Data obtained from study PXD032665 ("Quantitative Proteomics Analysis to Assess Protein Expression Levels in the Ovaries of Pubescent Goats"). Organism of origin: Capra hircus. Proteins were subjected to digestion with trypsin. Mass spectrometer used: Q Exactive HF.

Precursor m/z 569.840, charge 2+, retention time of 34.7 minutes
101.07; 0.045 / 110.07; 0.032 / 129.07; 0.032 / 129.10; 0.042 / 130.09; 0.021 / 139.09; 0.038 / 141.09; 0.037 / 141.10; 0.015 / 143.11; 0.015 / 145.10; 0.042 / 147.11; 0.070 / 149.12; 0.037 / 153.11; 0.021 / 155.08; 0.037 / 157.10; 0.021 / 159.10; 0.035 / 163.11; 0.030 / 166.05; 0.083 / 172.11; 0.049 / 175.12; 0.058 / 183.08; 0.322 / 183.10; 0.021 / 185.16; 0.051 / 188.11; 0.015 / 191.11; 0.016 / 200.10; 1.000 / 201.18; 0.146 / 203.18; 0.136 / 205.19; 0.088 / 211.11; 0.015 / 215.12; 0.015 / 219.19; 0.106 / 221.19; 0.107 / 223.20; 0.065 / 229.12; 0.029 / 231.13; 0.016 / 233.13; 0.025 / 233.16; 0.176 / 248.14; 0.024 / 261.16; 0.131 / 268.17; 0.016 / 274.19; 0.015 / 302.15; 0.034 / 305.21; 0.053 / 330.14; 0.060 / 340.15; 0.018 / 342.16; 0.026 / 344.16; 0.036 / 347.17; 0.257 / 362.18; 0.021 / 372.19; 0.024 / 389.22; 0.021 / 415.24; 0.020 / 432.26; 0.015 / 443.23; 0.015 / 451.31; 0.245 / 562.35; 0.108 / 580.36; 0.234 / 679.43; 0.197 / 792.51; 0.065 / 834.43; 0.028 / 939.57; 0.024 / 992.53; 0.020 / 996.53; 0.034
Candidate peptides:
1) AQFLVEK[+304.2054] (0.98)
Chemical formula: C46[13C]7H87N12[15N]O14; Calculated monoisotopic mass: 1137.6701 Da; Matched intensity: 62%; Order not shown by the fragments: A1-Q2
Peak labels: 200.10 b(2), 183.08 b(2)-17, 347.17 b(3), 451.31 y(1), 580.36 y(2), 679.43 y(3), 233.16 FL-28 internal, 261.16 FL internal, 562.35 y(2)-18, 792.51 y(4), 330.14 b(3)-17, 172.11 a(2), 101.07 imm(Q), 229.12 VE internal, 939.57 y(5), 389.22 QFL internal, 211.11 VE-18 internal, 443.23 b(4)-17